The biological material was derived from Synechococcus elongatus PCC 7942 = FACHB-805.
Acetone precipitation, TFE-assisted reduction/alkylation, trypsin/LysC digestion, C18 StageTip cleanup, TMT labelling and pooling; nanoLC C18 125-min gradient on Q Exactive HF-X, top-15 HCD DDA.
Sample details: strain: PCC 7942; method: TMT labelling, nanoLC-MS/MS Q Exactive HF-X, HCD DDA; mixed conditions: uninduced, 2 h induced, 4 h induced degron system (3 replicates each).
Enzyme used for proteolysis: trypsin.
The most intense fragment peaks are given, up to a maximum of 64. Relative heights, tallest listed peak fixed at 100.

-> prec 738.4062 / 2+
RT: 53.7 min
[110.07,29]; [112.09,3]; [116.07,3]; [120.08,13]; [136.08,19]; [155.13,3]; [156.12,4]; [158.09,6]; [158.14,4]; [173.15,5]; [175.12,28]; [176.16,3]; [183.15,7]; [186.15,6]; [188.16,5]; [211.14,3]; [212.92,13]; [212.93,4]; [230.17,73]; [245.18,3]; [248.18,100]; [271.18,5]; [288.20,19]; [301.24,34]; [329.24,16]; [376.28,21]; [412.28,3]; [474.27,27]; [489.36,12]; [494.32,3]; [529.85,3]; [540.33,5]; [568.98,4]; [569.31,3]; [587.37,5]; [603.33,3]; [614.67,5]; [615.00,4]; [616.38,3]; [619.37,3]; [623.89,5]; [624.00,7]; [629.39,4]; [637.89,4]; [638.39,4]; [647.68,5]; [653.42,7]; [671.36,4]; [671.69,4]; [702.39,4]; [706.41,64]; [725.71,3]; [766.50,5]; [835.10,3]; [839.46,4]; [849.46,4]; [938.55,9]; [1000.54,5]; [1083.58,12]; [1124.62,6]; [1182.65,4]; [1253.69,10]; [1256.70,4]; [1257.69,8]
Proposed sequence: (tmt)-VM(ox)GALLGDGEIR
Probability correct: 90%
Formula: C60[13C]4H111N16[15N]O20S; Calculated monoisotopic mass: 1474.8017 Da; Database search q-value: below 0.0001; Protein: D-3-phosphoglycerate dehydrogenase (Synpcc7942_1501, Q31N38); Species: Synechococcus elongatus
Identified fragments: 175.12 = y1 +R, 288.20 = y2 +I, 474.27 = y4 +GE, 1000.54 = y10, 329.24 = b1 +(tmt)-V, 158.09 = y1-NH3, 271.18 = y2-NH3, 1083.58 = y11-CH4SO, 412.28 = b2-CH4SO, 540.33 = b4-CH4SO, 653.42 = b5-CH4SO, 766.50 = b6-CH4SO, 938.55 = b8-CH4SO, 1124.62 = b10-CH4SO, 301.24 = a1, 706.41 = p-CH4SO^2, 112.09 = Imm-R-NH3, 230.17 = intact tag